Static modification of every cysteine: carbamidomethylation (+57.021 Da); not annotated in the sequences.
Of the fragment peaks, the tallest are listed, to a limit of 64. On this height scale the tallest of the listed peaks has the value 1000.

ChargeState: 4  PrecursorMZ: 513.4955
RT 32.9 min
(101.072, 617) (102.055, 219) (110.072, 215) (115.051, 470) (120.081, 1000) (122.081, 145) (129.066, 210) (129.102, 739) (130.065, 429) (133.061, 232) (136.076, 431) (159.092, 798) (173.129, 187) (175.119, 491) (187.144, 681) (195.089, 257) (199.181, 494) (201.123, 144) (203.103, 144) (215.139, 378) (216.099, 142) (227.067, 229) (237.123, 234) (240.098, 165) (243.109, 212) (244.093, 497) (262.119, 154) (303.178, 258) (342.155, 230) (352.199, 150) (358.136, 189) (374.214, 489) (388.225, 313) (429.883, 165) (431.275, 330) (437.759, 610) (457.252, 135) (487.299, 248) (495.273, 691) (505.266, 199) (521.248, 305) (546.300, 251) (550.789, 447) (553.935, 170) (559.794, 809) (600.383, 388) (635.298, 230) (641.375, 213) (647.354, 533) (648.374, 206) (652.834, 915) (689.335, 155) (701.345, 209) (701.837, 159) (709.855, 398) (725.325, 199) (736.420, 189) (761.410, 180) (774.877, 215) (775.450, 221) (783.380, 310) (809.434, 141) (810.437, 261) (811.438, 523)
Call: GGQDQFNWEDVKTDKQR - high
Mods: none | Calculated monoisotopic mass: 2049.9504 Da | Cleavages seen: 14 of 16 | Source protein: Multiple myeloma tumor-associated protein 2 (MMTAG2, Q9BU76) | Position in protein: 11-27 | Organism: Homo sapiens
Interpreted peaks:
(101.072, 617)(immonium Q) (102.055, 219)(immonium E) (110.072, 215)(?) (115.051, 470)(b2) (120.081, 1000)(immonium F) (122.081, 145)(?) (129.066, 210)(?) (129.102, 739)(?) (130.065, 429)(?) (133.061, 232)(?) (136.076, 431)(?) (159.092, 798)(immonium W) (173.129, 187)(?) (175.119, 491)(y1) (187.144, 681)(?) (195.089, 257)(?) (199.181, 494)(?) (201.123, 144)(?) (203.103, 144)(?) (215.139, 378)(?) (216.099, 142)(int(QD-CO)) (227.067, 229)(?) (237.123, 234)(?) (240.098, 165)(?) (243.109, 212)(b3) (244.093, 497)(int(QD)) (262.119, 154)(int(FN)) (303.178, 258)(y2) (342.155, 230)(?) (352.199, 150)(?) (358.136, 189)(b4) (374.214, 489)(?) (388.225, 313)(y6 2+) (429.883, 165)(?) (431.275, 330)(y3) (437.759, 610)(y7 2+) (457.252, 135)(?) (487.299, 248)(?) (495.273, 691)(y8 2+) (505.266, 199)(?) (521.248, 305)(?) (546.300, 251)(y4) (550.789, 447)(y9-H2O 2+) (553.935, 170)(?) (559.794, 809)(y9 2+) (600.383, 388)(?) (635.298, 230)(?) (641.375, 213)(?) (647.354, 533)(y5) (648.374, 206)(?) (652.834, 915)(y10 2+) (689.335, 155)(?) (701.345, 209)(y11-NH3 2+) (701.837, 159)(?) (709.855, 398)(y11 2+) (725.325, 199)(?) (736.420, 189)(?) (761.410, 180)(?) (774.877, 215)(y12-NH3 2+) (775.450, 221)(y6) (783.380, 310)(?) (809.434, 141)(?) (810.437, 261)(?) (811.438, 523)(?)

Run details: This one is from Homo sapiens. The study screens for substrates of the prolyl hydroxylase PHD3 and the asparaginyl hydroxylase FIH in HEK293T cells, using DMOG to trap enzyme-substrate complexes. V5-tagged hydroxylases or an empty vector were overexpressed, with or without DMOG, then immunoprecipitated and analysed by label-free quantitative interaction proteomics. Sample conditions: strain: HEK293T; medium: DMEM with 10% fetal calf serum and 2 mM glutamine; method: Q Exactive, HCD, label-free. The enzyme used for digestion was trypsin. Fragmentation was carried out by HCD.